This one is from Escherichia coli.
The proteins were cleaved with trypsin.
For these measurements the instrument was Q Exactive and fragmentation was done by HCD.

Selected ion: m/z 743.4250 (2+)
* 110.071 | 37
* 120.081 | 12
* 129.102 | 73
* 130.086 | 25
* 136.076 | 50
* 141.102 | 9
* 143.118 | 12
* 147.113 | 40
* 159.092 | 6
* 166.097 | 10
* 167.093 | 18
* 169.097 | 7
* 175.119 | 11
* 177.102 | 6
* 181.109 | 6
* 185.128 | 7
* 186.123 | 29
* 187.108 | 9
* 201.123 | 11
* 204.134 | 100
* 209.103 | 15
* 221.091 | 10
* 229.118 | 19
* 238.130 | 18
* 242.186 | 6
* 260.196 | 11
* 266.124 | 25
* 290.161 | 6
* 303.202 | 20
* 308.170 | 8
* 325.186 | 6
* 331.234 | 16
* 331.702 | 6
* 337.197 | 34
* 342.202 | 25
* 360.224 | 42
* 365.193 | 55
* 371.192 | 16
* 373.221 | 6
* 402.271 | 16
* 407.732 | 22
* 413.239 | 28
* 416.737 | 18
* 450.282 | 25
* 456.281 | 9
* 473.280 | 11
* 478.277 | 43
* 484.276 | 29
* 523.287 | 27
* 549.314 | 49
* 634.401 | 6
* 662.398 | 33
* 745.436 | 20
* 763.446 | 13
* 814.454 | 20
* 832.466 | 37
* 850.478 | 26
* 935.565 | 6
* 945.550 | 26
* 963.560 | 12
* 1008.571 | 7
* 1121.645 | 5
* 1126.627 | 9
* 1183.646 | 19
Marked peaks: 147.113: y1, 204.134: y2, 303.202: y3, 360.224: y4, 523.287: y5, 1008.571: y10, 1121.645: y11, 266.124: b2, 365.193: b3, 478.277: b4, 549.314: b5, 662.398: b6, 763.446: b7, 850.478: b8, 963.560: b9, 1126.627: b10, 1183.646: b11, 129.102: y1-H2O, 130.086: y1-NH3, 186.123: y2-H2O, 187.108: y2-NH3, 745.436: b7-H2O, 373.221: b7-H2O 2+, 832.466: b8-H2O, 416.737: b8-H2O 2+, 945.550: b9-H2O, 473.280: b9-H2O 2+, 167.093: a1, 238.130: a2, 337.197: a3, 450.282: a4, 634.401: a6, 935.565: a9, 185.128: int(IA), 201.123: int(SI), 221.091: int(YG), 110.071: imm. H, 136.076: imm. Y
Hits:
1. H[Carbamidomethyl]AVIALTSIYGVGK | 0.30
2. [Carbamidomethyl]-HAVIALTSIYGVGK | 0.25
3. something else | 0.45
Localization is not certain.
Observed mass: 1484.835 Da